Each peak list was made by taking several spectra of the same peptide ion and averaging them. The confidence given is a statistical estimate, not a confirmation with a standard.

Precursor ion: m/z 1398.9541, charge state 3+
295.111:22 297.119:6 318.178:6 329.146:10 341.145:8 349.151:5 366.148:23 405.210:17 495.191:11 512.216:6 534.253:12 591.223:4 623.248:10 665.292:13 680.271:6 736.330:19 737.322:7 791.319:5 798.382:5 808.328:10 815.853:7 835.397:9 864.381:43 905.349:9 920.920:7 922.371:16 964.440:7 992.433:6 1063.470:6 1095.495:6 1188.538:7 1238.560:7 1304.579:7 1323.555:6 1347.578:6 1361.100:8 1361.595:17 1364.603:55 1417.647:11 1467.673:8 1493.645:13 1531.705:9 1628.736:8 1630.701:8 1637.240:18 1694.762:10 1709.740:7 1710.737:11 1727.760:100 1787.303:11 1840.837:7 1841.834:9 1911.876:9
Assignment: MYAEQGGANPDQVLNMTWNYAIPHEPSSEEVAMESNGK (confidence 0.99)
Modified residues: none | Explained intensity: 85% | Source protein: Formate dehydrogenase-O major subunit (fdoG, P32176) | Position in protein: 663-700 | Residues whose order the peaks leave open: M1-Y2, G7-A8, P10-V13, N15-M16, T17-Y20, P26-E29, N36-K38
Annotated peaks: y3 at 318.178, y4 at 405.210, y5 at 534.253, y6 at 665.292, y7 at 736.330, y8 at 835.397, y9 at 964.440, y13 at 1364.603, y14 at 1493.645, y15 at 1630.701, y15(2+) at 815.853, y16 at 1727.760, y16(2+) at 864.381, y17 at 1840.837, y17(2+) at 920.920, y18 at 1911.876, y22(2+) at 1238.560, y24(2+) at 1361.100, y25(2+) at 1417.647, y29(2+) at 1637.240, b2 at 295.111, b3 at 366.148, b4 at 495.191, b5 at 623.248, b6 at 680.271, b8 at 808.328, b9 at 922.371, y13-NH3 at 1347.578, y16-H2O at 1709.740, y16-NH3 at 1710.737, y29-NH3(2+) at 1628.736, y34-H2O(2+) at 1841.834, b9-NH3 at 905.349, internal AEQ at 329.146, internal PDQ at 341.145, internal NYA at 349.151, y7+i at 737.322, y24(2+)+i at 1361.595

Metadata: Source organism: Escherichia coli. Method used for fragmentation: HCD.